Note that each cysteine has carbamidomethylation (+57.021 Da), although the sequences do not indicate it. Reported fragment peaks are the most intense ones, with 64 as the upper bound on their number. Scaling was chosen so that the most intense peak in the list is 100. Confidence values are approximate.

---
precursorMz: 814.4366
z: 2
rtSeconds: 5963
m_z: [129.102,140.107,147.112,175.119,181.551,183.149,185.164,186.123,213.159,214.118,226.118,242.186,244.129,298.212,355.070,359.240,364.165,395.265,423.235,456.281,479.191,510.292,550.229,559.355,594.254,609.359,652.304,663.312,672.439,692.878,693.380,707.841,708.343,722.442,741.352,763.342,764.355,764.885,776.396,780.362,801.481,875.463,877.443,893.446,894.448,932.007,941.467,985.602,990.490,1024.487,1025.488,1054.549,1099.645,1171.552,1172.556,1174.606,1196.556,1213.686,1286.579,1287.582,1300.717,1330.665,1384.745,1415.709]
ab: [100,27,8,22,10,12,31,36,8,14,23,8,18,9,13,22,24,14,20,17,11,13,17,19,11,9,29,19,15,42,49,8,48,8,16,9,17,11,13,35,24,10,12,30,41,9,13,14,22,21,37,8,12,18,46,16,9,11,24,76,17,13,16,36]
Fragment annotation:
- 147.11: y1
- 364.17: y3
- 479.19: y4
- 550.23: y5
- 663.31: y6
- 776.40: y7
- 875.46: y8
- 990.49: y9
- 1174.61: y10
- 1384.75: y12
- 692.88: y12^2
- 244.13: b2
- 129.10: y1-H2O
- 186.12: y2-H2O
- 226.12: b2-H2O
- 693.38: y12^2 13C
Suggested sequence: DKPLK[+56.0262]DVIIADCGK
P(correct): 0.85
Molecular formula: C71H122N18O23S | Precursor error: -4.0 ppm | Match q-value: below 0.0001 | Neutral mass: 1626.859 Da

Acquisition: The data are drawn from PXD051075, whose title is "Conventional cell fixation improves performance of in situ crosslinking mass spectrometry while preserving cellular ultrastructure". The study covers Escherichia coli and Homo sapiens. Experimental condition: strain: A549; material: cells; treatment: 4% formaldehyde fixation; dose: 1 mM labeling reagent; time: 30 min labeling; medium: Ham's F-12K with 10% FBS. Cleavage enzyme: trypsin. Instrument: Orbitrap Eclipse, HCD.